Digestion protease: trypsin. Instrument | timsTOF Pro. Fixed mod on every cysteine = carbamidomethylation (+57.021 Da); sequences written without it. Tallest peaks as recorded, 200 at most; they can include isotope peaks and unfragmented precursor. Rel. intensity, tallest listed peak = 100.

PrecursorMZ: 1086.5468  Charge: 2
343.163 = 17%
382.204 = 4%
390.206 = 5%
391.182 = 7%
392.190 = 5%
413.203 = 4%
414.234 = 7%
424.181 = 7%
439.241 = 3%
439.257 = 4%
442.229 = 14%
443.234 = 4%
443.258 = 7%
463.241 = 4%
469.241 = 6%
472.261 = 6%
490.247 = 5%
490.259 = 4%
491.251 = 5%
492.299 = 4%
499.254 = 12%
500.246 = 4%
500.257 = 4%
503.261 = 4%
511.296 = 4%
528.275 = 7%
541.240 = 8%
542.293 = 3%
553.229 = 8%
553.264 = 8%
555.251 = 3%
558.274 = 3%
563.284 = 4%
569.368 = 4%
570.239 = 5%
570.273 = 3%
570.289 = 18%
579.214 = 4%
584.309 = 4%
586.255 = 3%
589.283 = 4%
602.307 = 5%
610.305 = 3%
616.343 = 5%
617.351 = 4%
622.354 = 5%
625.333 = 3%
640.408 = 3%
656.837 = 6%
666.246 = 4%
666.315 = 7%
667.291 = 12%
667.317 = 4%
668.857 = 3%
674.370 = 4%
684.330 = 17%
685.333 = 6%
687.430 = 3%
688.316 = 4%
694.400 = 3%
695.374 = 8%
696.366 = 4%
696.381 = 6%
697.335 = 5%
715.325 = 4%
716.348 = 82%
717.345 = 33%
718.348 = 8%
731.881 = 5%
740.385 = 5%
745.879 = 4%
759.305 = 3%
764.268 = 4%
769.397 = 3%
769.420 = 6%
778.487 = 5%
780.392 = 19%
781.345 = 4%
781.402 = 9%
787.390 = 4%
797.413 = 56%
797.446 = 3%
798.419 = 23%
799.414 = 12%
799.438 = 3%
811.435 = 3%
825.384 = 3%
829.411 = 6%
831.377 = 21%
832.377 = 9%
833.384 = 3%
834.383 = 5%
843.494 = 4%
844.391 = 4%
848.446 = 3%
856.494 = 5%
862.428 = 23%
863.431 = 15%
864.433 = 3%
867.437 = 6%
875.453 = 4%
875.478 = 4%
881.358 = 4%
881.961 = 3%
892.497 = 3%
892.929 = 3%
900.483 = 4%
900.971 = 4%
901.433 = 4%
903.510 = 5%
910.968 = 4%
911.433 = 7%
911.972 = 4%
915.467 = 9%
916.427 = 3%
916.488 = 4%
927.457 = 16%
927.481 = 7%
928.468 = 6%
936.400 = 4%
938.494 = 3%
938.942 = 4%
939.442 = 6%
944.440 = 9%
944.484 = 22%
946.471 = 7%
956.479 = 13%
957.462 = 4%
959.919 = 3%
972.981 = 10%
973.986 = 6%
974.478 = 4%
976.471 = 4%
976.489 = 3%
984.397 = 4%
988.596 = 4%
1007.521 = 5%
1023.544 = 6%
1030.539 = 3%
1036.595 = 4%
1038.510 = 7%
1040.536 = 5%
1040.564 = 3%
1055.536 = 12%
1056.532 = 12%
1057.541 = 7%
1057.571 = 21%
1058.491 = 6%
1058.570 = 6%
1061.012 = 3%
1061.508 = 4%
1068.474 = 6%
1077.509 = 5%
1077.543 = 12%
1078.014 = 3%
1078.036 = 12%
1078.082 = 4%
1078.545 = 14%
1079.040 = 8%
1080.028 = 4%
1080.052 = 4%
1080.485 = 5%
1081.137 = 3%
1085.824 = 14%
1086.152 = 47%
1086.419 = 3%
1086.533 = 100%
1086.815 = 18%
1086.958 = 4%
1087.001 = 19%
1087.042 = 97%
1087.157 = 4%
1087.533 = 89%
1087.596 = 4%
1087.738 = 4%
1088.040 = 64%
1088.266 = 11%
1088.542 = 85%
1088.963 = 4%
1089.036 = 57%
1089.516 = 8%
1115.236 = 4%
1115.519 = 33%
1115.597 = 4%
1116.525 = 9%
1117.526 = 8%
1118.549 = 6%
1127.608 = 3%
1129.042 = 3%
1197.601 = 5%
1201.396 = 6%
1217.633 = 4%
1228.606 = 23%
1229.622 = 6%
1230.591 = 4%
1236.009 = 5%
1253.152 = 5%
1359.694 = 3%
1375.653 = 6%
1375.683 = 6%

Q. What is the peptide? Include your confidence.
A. NLDVGANLFIGNLDPEVDEK [99%]

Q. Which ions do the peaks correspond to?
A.
y3 +DEK: 391.182
y4 +V: 490.247
y6 +PE: 716.348
y7 +D: 831.377
y8 +L: 944.440
y9 +N: 1058.491
y10 +G: 1115.519
y10²⁺: 558.274
y11 +I: 1228.606
y12 +F: 1375.683
y17²⁺: 915.467
y18²⁺ +D: 972.981
b3 +NLD: 343.163
b4 +V: 442.229
b5 +G: 499.254
b6 +A: 570.289
b7 +N: 684.330
b8 +L: 797.413
b9 +F: 944.484
b10 +I: 1057.571
b6-NH3: 553.264
b7-H2O: 666.315
b8-NH3: 780.392
b9-NH3: 927.457
b10-NH3: 1040.536
a4: 414.234
a6: 542.293
a8: 769.420
a9: 916.488
parent-H2O²⁺: 1077.543
internal PEVDE: 570.239
b4 isotope: 443.234
b5 isotope: 500.257
b7-H2O isotope: 667.317
b7 isotope: 685.333
y6 isotope: 717.345
y6 2nd isotope: 718.348
b8-NH3 isotope: 781.402
b8 isotope: 798.419
y7 isotope: 832.377
y7 2nd isotope: 833.384
b9-NH3 isotope: 928.468
b10 isotope: 1058.570
parent-H2O²⁺ isotope: 1078.036
parent-H2O²⁺ 2nd isotope: 1078.545
parent-H2O²⁺ 3rd isotope: 1079.040
y10 isotope: 1116.525
y10 2nd isotope: 1117.526

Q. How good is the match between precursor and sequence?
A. Against the calculated m/z of 1086.5446, the error is +2.0 ppm.

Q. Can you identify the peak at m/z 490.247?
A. The peak at m/z 490.247 is the ion y4, which here means the last 4 residues (VDEK), charge 1+.